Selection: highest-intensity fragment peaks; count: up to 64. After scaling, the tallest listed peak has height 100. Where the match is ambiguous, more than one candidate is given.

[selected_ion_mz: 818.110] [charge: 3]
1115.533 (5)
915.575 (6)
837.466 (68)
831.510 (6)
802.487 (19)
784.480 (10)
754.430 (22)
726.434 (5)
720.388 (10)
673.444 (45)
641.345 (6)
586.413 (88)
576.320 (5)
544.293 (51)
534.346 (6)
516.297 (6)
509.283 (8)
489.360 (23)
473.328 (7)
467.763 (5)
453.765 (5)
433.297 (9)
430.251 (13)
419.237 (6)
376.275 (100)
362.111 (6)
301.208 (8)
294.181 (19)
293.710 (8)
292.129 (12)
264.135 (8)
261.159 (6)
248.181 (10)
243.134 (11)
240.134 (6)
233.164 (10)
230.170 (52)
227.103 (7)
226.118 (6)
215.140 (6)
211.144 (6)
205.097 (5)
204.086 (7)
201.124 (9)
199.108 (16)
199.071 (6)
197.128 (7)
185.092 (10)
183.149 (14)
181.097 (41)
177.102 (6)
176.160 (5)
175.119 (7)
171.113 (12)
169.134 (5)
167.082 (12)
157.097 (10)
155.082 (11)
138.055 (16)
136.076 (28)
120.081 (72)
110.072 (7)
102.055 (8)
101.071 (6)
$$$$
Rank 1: (tmt)-AENPLT(ph)PTLSGFLESPLK(tmt) - very strong
Modified residues: a TMT 6/10/11-plex tag on the N-terminus, phosphorylation on T6 and a TMT 6/10/11-plex tag on K18 | Calculated mass: 2451.3068 Da | Matched intensity: 78% | Protein: Methylcytosine dioxygenase TET3 (TET3, O43151) | Residues: 787-804 | Organism: Homo sapiens | Stretches of unproven order: T6-F12
Peak annotations: [(376.28, "y1"), (586.41, "y3"), (120.08, "immonium F"), (837.47, "b6-H3PO4"), (230.17, "tag ion"), (544.29, "b3"), (673.44, "y4"), (181.10, "int PT-H2O"), (489.36, "y2"), (754.43, "b5"), (802.49, "y5"), (199.11, "int PT"), (183.15, "int PL-CO"), (430.25, "b2"), (171.11, "int PT-CO"), (167.08, "int SP-H2O"), (292.13, "int SGF"), (243.13, "int LE"), (784.48, "y5-H2O"), (185.09, "int SP"), (157.10, "int SP-CO"), (233.16, "int FL-CO"), (201.12, "int LS"), (102.06, "immonium E"), (293.71, "y3++"), (301.21, "b1"), (197.13, "int TL-H2O"), (641.35, "b4"), (215.14, "int TL"), (211.14, "int PL"), (516.30, "a3"), (177.10, "int GF-CO"), (261.16, "int FL"), (915.58, "y6"), (205.10, "int GF"), (726.43, "a5"), (1115.53, "b8-H2O")]

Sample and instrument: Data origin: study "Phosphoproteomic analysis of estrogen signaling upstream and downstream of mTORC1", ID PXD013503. The sample under study is from Homo sapiens. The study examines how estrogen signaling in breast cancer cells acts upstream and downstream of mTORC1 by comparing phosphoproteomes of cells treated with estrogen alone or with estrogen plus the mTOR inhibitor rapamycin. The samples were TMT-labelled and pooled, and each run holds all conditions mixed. Experimental condition: strain: MCF-7; material: cells; mixed conditions: estrogen; estrogen plus rapamycin. These spectra were measured on Q Exactive.